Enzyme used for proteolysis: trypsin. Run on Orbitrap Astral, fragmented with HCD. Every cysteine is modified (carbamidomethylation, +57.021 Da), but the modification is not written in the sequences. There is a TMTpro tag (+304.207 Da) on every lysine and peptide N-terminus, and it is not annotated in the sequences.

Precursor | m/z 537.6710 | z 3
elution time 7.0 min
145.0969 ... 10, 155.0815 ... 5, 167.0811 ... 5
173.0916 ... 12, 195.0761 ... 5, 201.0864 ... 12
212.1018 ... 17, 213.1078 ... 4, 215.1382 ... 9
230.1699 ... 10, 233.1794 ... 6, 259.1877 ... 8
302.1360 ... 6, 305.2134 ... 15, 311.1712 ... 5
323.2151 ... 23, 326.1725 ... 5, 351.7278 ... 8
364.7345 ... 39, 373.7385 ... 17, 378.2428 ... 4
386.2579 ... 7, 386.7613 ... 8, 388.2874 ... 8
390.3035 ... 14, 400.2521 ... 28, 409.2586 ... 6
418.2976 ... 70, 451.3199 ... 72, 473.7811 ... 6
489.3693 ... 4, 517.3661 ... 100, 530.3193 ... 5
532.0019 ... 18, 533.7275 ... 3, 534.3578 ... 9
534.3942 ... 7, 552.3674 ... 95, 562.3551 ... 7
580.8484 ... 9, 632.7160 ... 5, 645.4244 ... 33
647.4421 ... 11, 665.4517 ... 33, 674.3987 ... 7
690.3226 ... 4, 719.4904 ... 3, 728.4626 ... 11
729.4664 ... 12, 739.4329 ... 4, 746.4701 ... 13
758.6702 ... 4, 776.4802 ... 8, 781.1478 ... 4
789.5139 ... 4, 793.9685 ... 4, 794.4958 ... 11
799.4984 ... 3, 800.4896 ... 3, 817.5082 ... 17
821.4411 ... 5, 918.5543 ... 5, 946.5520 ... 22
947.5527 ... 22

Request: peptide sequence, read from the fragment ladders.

The precursor appears at m/z 537.6710 with charge 3+; its neutral mass is 1609.991 Da.

From the C-terminus, the y series, with water plus one proton (19.018) as its origin:
y1 451.3199: +432.3021 = K(+304.21)
y2 552.3674: +101.0475 = T
y3 665.4517: +113.0843 = L/I
y4 794.4958: +129.0441 = E
From: last y ion; to: whole peptide (MH+); difference: 816.50 = an unread stretch

From the N-terminus, the b series, with one proton (1.007) as its origin:
b1 418.2976: +417.2903 = L/I with the terminal +304.21
b2 517.3661: +99.0685 = V
b3 645.4244: +128.0583 = Q
b4 746.4701: +101.0457 = T
b5 817.5082: +71.0381 = A
b6 946.5520: +129.0438 = E
Mass difference, last b ion to MH+ minus H2O: 646.44 = an unread stretch

Match: LVQTAELTK, calculated mass 1609.990 Da. The masses do not tell L from I, so that choice is not read from the ladders.

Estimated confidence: 0.99
Interpreted peaks: y1+ 451.3199; y2+ 552.3674; y3+ 665.4517; y4+ 794.4958; b1+ 418.2976; b2+ 517.3661; b3+ 645.4244; b4+ 746.4701; b5+ 817.5082; b6+ 946.5520; y2-H2O+ 534.3578; y3-H2O+ 647.4421; y4-H2O+ 776.4802; b4-H2O+ 728.4626; b5-H2O+ 799.4984; b5-NH3+ 800.4896; a1+ 390.3035; a2+ 489.3693; a5+ 789.5139; a6+ 918.5543; int TA-CO 145.0969; int TA-H2O 155.0815; int TA 173.0916; int AE 201.0864; int LT 215.1382; int TAE 302.1360; whole tag 305.2134; b6+ isotope 947.5527